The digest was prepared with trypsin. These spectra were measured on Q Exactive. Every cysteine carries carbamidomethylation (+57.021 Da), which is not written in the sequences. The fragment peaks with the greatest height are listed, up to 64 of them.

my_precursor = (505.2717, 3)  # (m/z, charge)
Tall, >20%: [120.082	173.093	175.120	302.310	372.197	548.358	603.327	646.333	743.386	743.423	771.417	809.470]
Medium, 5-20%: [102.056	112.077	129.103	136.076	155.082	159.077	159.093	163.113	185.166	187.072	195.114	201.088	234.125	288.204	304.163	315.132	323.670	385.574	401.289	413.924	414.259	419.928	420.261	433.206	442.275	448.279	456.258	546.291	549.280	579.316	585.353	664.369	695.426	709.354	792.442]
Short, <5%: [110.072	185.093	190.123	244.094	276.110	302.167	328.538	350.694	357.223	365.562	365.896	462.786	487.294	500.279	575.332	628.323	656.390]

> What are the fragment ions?
- 175.120: y1 +R
- 549.280: y4 +SWT
- 646.333: y5 +P
- 323.670: y5++
- 743.386: y6 +P
- 372.197: y6++
- 664.369: y11++
- 187.072: b2 +DA
- 456.258: b4 +LR
- 603.327: b5 +F
- 302.167: b5++
- 350.694: b6++ +P
- 771.417: b7 +A
- 628.323: y5-H2O
- 159.077: a2
- 575.332: a5
- 743.423: a7
- 185.093: int(PS)
- 195.114: int(PP)
- 120.082: Imm-F
- 159.093: Imm-W

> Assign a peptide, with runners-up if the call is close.
DALRFPAPPSWTR
Probability correct: 0.99

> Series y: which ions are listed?
y1, y4, y5, y6 and y11.

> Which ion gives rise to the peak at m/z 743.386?
The peak at m/z 743.386 is y6: the last 6 residues (PPSWTR), charge 1+.

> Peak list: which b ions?
b2, b4, b5, b6 and b7.